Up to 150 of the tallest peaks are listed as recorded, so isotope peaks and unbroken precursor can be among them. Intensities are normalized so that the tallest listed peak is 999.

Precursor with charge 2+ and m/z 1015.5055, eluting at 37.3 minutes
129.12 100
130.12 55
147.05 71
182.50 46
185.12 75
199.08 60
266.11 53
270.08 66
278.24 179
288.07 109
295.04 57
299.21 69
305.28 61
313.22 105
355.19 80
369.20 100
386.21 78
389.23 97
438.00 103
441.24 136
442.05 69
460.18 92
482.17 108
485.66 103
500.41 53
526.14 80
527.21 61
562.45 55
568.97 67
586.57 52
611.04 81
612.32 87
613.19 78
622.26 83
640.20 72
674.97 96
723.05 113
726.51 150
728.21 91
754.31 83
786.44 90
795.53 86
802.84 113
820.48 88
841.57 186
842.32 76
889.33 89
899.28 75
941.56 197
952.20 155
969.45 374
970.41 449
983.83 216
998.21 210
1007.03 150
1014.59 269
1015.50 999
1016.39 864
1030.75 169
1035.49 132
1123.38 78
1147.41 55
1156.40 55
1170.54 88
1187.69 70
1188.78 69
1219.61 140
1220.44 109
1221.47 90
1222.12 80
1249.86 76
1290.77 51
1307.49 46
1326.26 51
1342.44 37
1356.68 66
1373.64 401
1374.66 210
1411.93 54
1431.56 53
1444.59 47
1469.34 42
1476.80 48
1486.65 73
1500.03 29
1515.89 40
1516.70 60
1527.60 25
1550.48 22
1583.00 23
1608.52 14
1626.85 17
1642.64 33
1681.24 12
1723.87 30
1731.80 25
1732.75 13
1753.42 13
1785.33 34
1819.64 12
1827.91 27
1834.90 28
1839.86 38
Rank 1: LGQSEAAPLQHQTDIYMK [99%]
Calculated mass: 2028.9939 Da
Share of listed intensity explained: 19%
Protein's organism: Xenopus laevis
Observed mass: 2028.996 Da
Ions assigned:
147.05 → y(1) +K
278.24 → y(2) +M
441.24 → y(3) +Y
1035.49 → y(8)
1373.64 → y(11) +PLQ
1444.59 → y(12) +A
723.05 → y(12)^2
1515.89 → y(13) +A
1731.80 → y(15) +SE
299.21 → b(3) +LGQ
386.21 → b(4) +S
754.31 → b(8)
1476.80 → b(14)
795.53 → b(15)^2 +I
129.12 → y(1)-H2O
1356.68 → y(11)-NH3
1626.85 → y(14)-H2O
369.20 → b(4)-NH3
640.20 → b(7)-NH3
1374.66 → y(11) 13C
1732.75 → y(15) 13C

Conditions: This sample is of Xenopus laevis origin. The proteins had been digested by trypsin. These are HCD spectra acquired on Orbitrap Fusion. The fragment scans are low resolution (about ±0.5 m/z).